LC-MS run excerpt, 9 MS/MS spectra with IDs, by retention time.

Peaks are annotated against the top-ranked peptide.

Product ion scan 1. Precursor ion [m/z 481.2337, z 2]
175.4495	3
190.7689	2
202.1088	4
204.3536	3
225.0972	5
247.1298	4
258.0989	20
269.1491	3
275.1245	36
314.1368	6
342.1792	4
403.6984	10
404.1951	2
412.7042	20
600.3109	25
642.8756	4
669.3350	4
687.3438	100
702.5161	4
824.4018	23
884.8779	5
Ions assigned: 225.10 internal HS, 247.13 a2, 275.12 b2, 342.18 y3-NH3, 403.70 y8-H2O^2, 404.20 y8-NH3^2, 412.70 y8^2, 600.31 y6, 669.34 y7-H2O, 687.34 y7, 824.40 y8
Proposed peptide: HHSGPSPSR
Reliability: 0.90

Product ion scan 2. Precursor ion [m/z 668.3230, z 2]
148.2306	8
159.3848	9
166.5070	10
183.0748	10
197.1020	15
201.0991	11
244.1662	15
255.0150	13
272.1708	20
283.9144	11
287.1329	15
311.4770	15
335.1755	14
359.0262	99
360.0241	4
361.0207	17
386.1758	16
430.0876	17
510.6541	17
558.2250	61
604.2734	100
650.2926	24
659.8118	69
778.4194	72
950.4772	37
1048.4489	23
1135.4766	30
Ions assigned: 197.10 b2-NH3, 244.17 y2, 386.18 b4, 558.23 b6, 659.81 precursor-NH3^2, 778.42 y7, 950.48 y9, 1048.45 y10-NH3
Proposed peptide: GRGDGDASYGRPK
Reliability: 0.90

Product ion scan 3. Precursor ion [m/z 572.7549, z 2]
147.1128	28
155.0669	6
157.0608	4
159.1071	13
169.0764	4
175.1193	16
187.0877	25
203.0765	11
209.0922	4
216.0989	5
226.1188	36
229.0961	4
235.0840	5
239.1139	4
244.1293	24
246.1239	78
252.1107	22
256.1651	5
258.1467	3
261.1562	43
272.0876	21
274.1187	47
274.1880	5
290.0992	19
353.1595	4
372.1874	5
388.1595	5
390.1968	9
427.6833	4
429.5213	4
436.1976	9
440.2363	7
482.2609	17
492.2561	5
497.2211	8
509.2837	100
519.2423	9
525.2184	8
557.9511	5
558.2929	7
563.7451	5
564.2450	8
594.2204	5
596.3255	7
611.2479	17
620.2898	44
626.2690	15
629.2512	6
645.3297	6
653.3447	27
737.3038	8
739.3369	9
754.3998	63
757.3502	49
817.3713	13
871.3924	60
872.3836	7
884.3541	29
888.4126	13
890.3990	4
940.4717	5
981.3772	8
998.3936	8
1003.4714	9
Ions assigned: 147.11 y1, 239.11 internal HT, 244.13 y2-NH3, 246.12 a2, 252.11 internal NH, 261.16 y2, 274.12 b2, 353.16 internal NHT, 372.19 y3-H2O, 388.16 b3, 390.20 y3, 427.68 y7-NH3^2, 436.20 y7^2, 519.24 y4, 525.22 b4, 563.75 precursor-H2O^2, 564.25 precursor-NH3^2, 620.29 y5, 626.27 b5, 737.30 b6-H2O, 739.34 y6-H2O, 757.35 y6, 871.39 y7, 884.35 b7, 981.38 b8-NH3, 998.39 b8
Proposed peptide: SWNHTEENK
Reliability: 0.99

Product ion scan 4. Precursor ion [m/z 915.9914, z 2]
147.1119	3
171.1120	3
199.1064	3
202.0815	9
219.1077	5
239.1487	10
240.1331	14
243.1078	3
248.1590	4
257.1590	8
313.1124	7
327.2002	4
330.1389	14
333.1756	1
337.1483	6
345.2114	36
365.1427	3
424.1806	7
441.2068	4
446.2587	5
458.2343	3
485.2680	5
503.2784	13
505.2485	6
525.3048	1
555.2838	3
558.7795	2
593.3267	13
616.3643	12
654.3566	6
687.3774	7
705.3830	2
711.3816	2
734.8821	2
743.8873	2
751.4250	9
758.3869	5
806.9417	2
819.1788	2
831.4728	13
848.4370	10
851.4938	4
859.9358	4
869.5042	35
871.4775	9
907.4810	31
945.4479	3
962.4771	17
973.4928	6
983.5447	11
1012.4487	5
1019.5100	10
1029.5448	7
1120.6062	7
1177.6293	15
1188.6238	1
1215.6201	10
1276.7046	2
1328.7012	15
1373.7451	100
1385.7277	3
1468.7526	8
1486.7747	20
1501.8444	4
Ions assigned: 147.11 y1, 171.11 internal IG, 199.11 internal TP, 202.08 b2, 243.11 internal NQ, 248.16 y2, 257.16 internal QK, 313.11 b3-NH3, 327.20 y3-H2O, 330.14 b3, 345.21 y3, 441.21 b4-NH3, 446.26 y4, 458.23 b4, 485.27 y5-H2O, 503.28 y5, 505.25 internal PVGHN, 525.30 internal PGVIGT, 555.28 b5, 558.78 b11^2, 616.36 y6, 654.36 b6, 687.38 y14^2, 711.38 b7, 734.88 b15-H2O^2, 743.89 b15^2, 751.43 y15^2, 806.94 y16-NH3^2, 848.44 b8, 851.49 y9-H2O, 869.50 y9, 907.48 precursor-NH3^2, 945.45 b9-NH3, 962.48 b9, 983.54 y10, 1120.61 y11, 1177.63 y12, 1215.62 b12, 1276.70 y13, 1328.70 b13, 1373.75 y14, 1385.73 b14, 1468.75 b15-H2O, 1486.77 b15, 1501.84 y15
Proposed peptide: SNQKPVGHNPGVIGTPTK
Reliability: 0.99

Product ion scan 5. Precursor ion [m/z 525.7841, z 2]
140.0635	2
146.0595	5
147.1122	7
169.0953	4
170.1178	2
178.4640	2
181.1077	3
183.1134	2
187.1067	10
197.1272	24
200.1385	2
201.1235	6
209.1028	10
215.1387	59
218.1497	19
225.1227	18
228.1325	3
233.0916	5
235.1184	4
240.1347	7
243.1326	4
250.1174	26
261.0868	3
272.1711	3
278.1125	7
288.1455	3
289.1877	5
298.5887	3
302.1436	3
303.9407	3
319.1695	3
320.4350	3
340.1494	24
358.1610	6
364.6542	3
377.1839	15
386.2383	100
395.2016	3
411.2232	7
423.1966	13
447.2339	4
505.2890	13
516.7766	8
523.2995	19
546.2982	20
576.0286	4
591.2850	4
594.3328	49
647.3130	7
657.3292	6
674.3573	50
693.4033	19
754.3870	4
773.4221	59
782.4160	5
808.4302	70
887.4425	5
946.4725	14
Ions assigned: 147.11 y1, 169.10 internal PA, 181.11 internal AH-CO, 200.14 y2-H2O, 201.12 y2-NH3, 209.10 internal AH, 215.14 a2, 218.15 y2, 225.12 b2-H2O, 235.12 internal HP, 240.13 internal PAA, 243.13 b2, 289.19 y3, 340.15 b3-H2O, 358.16 b3, 386.24 y4, 423.20 internal DVAH, 516.78 precursor-H2O^2, 523.30 y5, 594.33 y6, 647.31 b6-H2O, 693.40 y7, 808.43 y8
Proposed peptide: ELDVAHPAAK
Reliability: 0.99

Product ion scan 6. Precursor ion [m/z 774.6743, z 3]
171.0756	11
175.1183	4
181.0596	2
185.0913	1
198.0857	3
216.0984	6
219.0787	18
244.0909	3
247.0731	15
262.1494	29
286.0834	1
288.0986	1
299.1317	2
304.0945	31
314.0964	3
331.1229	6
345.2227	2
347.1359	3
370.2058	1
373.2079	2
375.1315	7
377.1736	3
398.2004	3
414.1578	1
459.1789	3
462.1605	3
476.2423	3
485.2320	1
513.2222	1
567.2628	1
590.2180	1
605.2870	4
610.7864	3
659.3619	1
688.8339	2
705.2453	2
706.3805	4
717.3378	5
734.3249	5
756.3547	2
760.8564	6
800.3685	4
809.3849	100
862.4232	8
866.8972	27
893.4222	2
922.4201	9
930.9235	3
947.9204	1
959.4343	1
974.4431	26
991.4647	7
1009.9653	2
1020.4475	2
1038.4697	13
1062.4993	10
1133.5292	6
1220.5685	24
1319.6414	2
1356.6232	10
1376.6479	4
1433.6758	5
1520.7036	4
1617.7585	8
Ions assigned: 175.12 y1, 185.09 internal PS, 198.09 internal SQ-H2O, 216.10 internal SQ, 219.08 a2, 244.09 internal QD, 247.07 b2, 262.15 y2, 286.08 b3-H2O, 299.13 internal PSGG, 304.09 b3, 331.12 internal SQD, 347.14 a4, 375.13 b4, 377.17 y3, 398.20 internal PSGGV, 462.16 b5, 476.24 y4, 485.23 internal PSGGVS, 567.26 y10^2, 590.22 b6, 605.29 y5, 610.79 y11^2, 688.83 y13^2, 705.25 b7, 717.34 y14^2, 734.32 y6, 760.86 y15^2, 800.37 y16-H2O^2, 809.38 y16^2, 862.42 y7, 866.90 y17^2, 922.42 y18-NH3^2, 930.92 y18^2, 974.44 y19^2, 991.46 y8, 1009.97 y20^2, 1038.47 y21^2, 1062.50 y9, 1133.53 y10, 1220.57 y11, 1319.64 y12, 1376.65 y13, 1433.68 y14, 1520.70 y15, 1617.76 y16
Proposed peptide: DMGASQDPSGGVSAAEKEEVDSR
Reliability: 0.99

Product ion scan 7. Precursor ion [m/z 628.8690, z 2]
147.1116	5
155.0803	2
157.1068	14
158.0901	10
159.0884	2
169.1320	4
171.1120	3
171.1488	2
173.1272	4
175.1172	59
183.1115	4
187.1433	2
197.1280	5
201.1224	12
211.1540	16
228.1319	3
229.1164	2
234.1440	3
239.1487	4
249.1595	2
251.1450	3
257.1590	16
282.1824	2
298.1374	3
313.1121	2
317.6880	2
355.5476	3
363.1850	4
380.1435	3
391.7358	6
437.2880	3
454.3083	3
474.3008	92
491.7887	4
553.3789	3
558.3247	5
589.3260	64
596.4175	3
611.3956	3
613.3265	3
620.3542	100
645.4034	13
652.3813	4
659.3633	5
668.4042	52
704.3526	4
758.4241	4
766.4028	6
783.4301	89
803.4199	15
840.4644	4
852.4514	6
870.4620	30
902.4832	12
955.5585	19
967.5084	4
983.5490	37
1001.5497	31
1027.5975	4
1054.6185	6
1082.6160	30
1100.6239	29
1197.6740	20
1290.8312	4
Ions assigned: 157.11 y1-H2O, 158.09 y1-NH3, 173.13 internal SI-CO, 175.12 y1, 183.11 internal SI-H2O, 201.12 internal SI, 239.15 b2-NH3, 257.16 y2-NH3, 437.29 b4-NH3, 454.31 b4, 474.30 y4, 553.38 b5, 589.33 y5, 620.35 precursor-NH3^2, 668.40 b6, 704.35 y6, 766.40 b7-NH3, 783.43 b7, 803.42 y7, 852.45 b8-H2O, 870.46 b8, 902.48 y8, 983.55 b9, 1001.55 y9, 1054.62 a10, 1082.62 b10, 1100.62 y10
Proposed peptide: RVVVVDDSIVR
Reliability: 0.99

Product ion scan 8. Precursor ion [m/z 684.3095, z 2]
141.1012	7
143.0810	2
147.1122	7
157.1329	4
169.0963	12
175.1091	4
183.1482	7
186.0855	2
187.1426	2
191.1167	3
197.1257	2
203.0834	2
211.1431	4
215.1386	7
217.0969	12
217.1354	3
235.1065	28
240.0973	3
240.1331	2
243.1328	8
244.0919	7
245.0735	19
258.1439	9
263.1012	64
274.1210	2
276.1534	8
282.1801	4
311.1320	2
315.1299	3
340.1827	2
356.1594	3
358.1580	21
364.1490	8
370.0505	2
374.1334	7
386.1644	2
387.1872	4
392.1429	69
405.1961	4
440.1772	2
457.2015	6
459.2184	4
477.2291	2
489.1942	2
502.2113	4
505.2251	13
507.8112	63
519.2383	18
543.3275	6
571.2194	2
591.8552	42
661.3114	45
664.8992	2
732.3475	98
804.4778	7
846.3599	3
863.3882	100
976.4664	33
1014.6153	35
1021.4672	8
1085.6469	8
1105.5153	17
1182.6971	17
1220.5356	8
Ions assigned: 143.08 internal AA, 147.11 y1, 186.09 internal AN, 203.08 internal MA, 215.14 internal EL-CO, 235.11 a2, 243.13 internal EL, 244.09 internal NE, 245.07 internal DE, 258.14 y2-H2O, 263.10 b2, 274.12 internal MAA, 276.15 y2, 315.13 internal ANE, 358.16 internal DEL, 364.15 a3, 374.13 b3-H2O, 386.16 internal AANE, 387.19 y3-H2O, 392.14 b3, 405.20 y3, 477.23 a4, 502.21 y4-NH3, 505.23 b4, 519.24 y4, 661.31 y6, 732.35 y7, 846.36 y8-NH3, 863.39 y8, 976.47 y9, 1105.52 y10, 1220.54 y11
Proposed peptide: FDELMAAANEEK
Reliability: 0.99

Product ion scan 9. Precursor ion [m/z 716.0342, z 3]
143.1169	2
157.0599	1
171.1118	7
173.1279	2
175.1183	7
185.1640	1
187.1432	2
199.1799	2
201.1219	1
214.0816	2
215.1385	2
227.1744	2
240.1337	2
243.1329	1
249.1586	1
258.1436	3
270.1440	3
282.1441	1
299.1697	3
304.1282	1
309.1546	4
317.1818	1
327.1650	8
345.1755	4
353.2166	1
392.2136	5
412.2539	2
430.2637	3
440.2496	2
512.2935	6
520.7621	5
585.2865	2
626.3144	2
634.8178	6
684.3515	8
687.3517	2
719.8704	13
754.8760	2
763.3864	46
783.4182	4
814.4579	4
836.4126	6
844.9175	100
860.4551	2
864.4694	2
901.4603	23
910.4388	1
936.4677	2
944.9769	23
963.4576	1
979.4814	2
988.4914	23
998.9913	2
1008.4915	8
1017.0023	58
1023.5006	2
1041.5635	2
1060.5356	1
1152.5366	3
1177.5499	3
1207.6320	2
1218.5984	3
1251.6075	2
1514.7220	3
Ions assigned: 143.12 a2, 171.11 b2, 173.13 internal SI-CO, 175.12 y1, 201.12 internal SI, 240.13 b3-H2O, 258.14 b3, 317.18 a4, 327.17 b4-H2O, 345.18 b4, 392.21 y6^2, 440.25 b5-H2O, 512.29 y4, 520.76 y9^2, 585.29 y10^2, 634.82 y11^2, 684.35 y12^2, 719.87 y13^2, 754.88 y14-NH3^2, 763.39 y14^2, 783.42 y6, 836.41 y15-NH3^2, 844.92 y15^2, 860.46 b9-H2O, 901.46 y16^2, 936.47 y17-NH3^2, 944.98 y17^2, 979.48 y18-H2O^2, 988.49 y18^2, 1008.49 y19-NH3^2, 1017.00 y19^2, 1023.50 y9-NH3, 1152.54 y10-NH3, 1251.61 y11-NH3
Proposed peptide: IGSSIYSAVVEAADRDVTHR
Reliability: 0.99

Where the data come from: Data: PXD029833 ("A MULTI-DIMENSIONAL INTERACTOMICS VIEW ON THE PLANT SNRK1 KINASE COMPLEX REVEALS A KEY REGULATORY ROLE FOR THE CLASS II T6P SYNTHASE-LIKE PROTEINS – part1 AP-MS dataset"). This one is from Arabidopsis thaliana. GSrhino tag affinity purification on IgG magnetic beads from total protein extracts (some with DSP cross-linking or digitonin, or TAP), on-bead or in-solution Trypsin/Lys-C digestion, label-free LC-MS/MS on LTQ Orbitrap Velos or Q Exactive. The proteins had been digested by trypsin.